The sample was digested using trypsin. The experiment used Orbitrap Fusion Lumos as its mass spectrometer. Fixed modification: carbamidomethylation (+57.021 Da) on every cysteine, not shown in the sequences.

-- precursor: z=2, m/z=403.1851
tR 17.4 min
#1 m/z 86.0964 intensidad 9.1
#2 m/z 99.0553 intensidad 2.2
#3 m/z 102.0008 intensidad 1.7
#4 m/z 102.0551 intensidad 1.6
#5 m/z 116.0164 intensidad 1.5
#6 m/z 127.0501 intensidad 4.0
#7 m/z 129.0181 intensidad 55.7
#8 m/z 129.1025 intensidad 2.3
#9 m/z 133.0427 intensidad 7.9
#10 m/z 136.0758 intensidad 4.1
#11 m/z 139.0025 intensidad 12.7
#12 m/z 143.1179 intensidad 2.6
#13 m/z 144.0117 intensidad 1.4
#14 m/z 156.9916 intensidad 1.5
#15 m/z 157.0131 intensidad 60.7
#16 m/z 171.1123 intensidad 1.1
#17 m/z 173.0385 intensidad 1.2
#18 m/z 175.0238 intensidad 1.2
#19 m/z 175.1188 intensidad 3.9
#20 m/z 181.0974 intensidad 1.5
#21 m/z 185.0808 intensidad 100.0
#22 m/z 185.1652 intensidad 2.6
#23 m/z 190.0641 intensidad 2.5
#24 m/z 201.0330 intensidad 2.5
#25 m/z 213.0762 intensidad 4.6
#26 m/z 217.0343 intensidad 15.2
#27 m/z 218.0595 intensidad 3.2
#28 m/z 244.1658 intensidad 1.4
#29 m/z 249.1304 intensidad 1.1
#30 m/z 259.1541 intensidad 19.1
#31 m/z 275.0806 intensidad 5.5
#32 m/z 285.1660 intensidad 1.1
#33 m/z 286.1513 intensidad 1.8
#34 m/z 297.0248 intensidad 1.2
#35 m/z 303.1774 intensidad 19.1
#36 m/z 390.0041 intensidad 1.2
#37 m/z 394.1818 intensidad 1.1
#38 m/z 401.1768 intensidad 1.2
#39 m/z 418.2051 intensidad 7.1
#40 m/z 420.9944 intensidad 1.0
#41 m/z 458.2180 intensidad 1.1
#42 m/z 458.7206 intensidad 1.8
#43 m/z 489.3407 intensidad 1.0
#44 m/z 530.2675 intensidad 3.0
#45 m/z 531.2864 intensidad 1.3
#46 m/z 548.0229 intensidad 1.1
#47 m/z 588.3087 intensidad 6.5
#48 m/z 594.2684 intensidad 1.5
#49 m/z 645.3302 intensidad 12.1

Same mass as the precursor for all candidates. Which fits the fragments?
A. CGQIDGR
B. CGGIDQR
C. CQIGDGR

B, CGGIDQR.

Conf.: very high, 99%
Explained peaks: {"303.1774": "y2", "645.3302": "y6", "86.0964": "imm L/I", "133.0427": "a1", "418.2051": "y3", "588.3087": "y5", "275.0806": "b3", "175.1188": "y1", "218.0595": "b2", "190.0641": "a2", "286.1513": "y2-NH3", "531.2864": "y4", "401.1768": "y3-NH3", "285.1660": "y2-H2O", "394.1818": "precursor-H2O++"}